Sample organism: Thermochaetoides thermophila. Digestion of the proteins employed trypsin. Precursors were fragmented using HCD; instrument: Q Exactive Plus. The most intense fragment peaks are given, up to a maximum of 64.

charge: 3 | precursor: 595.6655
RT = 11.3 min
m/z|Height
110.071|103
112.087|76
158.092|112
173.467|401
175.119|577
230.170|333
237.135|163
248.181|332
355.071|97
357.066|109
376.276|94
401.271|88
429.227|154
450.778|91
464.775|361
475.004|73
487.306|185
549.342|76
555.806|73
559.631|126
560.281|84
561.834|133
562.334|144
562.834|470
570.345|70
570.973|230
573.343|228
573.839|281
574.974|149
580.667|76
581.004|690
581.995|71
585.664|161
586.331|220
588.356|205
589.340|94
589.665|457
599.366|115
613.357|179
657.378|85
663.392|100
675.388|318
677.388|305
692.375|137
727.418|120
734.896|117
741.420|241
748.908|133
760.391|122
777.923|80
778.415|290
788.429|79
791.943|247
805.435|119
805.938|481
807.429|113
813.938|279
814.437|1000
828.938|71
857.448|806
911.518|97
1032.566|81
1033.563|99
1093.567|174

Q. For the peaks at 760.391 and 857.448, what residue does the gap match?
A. For a gap of 97.057, the match is proline (P), with residue mass 97.053.

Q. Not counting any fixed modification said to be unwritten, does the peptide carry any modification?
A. Yes, this peptide has a TMT 6/10/11-plex tag on the N-terminus.

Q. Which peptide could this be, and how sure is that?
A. (tmt)-SGITSPRPSLQQER
P(correct): 0.99

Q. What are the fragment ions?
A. 112.087 -> imm(R-NH3) | 158.092 -> y1-NH3+ | 175.119 -> y1+ | 230.170 -> tag ion | 429.227 -> y7++ | 464.775 -> b7++ | 487.306 -> b3+ | 555.806 -> y9++ | 560.281 -> y4+ | 570.345 -> b4-H2O+ | 588.356 -> b4+ | 589.665 -> precursor-H2O+++ | 613.357 -> b10++ | 657.378 -> b5-H2O+ | 675.388 -> b5+ | 677.388 -> b11++ | 734.896 -> y13++ | 741.420 -> b12++ | 760.391 -> y6+ | 805.938 -> b13++ | 857.448 -> y7+ | 911.518 -> b7-NH3+ | 1093.567 -> y9-NH3+

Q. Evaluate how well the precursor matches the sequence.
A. m/z calculated: 595.6654. Resulting error: +0.2 ppm.

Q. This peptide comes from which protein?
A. Uncharacterized protein (CTHT_0046680, G0S9Q0, Chaetomium thermophilum), residues 422 to 435.

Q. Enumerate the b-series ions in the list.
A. b3, b4, b5, b7, b10, b11, b12 and b13.

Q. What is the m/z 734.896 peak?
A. You are looking at y13++ at m/z 734.896, which corresponds to the last 13 residues (GITSPRPSLQQER), charge 2+.